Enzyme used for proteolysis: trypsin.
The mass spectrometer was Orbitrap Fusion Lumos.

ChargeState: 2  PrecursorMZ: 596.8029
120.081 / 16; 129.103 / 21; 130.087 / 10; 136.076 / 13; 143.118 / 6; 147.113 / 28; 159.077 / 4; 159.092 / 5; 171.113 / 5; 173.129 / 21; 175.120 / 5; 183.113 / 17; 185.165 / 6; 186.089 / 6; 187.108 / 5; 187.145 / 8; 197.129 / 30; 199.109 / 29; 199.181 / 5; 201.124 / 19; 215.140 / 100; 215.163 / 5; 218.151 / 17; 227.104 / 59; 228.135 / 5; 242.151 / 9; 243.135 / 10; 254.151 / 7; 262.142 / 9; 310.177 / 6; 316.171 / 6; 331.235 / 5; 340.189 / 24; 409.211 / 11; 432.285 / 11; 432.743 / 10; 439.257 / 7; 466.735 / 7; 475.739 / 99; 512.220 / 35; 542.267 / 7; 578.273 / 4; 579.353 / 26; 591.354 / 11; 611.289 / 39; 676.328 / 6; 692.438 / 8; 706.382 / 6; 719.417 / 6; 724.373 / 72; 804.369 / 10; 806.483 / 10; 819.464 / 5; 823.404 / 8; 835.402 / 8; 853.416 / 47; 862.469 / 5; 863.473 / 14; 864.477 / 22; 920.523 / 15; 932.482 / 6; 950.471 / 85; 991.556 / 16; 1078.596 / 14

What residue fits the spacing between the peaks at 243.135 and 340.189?
The distance between the peaks is 97.054, which fits the residue mass of proline (P), 97.053.

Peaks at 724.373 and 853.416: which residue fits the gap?
The two peaks differ by 129.043; this matches glutamate (E), residue mass 129.043.

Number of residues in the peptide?
It has 10 residues.

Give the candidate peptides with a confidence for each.
1. EIPEIVCFDK	0.99

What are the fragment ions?
147.113 -> y1, 262.142 -> y2, 409.211 -> y3, 512.220 -> y4, 611.289 -> y5, 724.373 -> y6, 853.416 -> y7, 950.471 -> y8, 475.739 -> y8++, 243.135 -> b2, 340.189 -> b3, 129.103 -> y1-H2O, 130.087 -> y1-NH3, 835.402 -> y7-H2O, 466.735 -> y8-H2O++, 215.140 -> a2, 199.109 -> internal-PE-CO, 227.104 -> internal-PE, 316.171 -> internal-IVC, 439.257 -> internal-PEIV, 542.267 -> internal-PEIVC, 120.081 -> Imm-F

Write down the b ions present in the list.
b2 and b3.